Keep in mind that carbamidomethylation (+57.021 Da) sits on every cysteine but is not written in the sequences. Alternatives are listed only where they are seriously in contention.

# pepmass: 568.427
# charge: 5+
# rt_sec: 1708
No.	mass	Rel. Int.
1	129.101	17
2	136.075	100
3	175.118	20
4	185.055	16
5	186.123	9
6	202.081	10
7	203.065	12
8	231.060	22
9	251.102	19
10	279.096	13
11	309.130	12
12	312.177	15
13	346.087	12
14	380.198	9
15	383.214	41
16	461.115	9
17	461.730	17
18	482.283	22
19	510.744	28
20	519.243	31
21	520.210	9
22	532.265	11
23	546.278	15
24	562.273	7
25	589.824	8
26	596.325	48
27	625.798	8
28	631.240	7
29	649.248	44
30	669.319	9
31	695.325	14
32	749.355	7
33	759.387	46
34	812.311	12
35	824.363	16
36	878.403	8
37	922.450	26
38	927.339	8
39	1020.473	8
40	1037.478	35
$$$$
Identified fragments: 175.118 (y1), 312.177 (y2), 383.214 (y3), 482.283 (y4), 596.325 (y5), 759.387 (y6), 380.198 (y6²⁺), 922.450 (y7), 461.730 (y7²⁺), 1037.478 (y8), 519.243 (y8²⁺), 625.798 (y10²⁺), 669.319 (y11²⁺), 520.210 (b4), 649.248 (b5), 812.311 (b6), 927.339 (b7), 631.240 (b5-H2O), 202.081 (int NS), 203.065 (int DD-CO), 231.060 (int DD), 251.102 (int YD-CO), 279.096 (int YD), 346.087 (int DDD), 461.115 (int DDDD), 136.075 (Imm-Y)
Peptide matches:
1) M[+15.9949]KDEEYDDDDDNSNVDYYNVAHR 0.99
Modifications: oxidation on M1
Theoretical neutral mass: 2837.0995 Da
Share of listed intensity explained: 77%
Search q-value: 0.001
Protein: Transcription regulatory protein SNF2 (SNF2, P22082)
Residues: 728-750
Observed mass: 2837.099 Da
Order not shown by the fragments: M1-E4, D8-N12, N14-V15

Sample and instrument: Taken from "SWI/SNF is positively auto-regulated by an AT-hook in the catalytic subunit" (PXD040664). The sample was sourced from Saccharomyces cerevisiae. Recorded for this sample: material: purified SWI/SNF complex bound to nucleosomes; treatment: BS3 crosslinking; dose: 115 uM BS3; time: 2 h crosslinking. Digestion protease: trypsin. Instrument = LTQ Orbitrap Elite; fragmentation = HCD.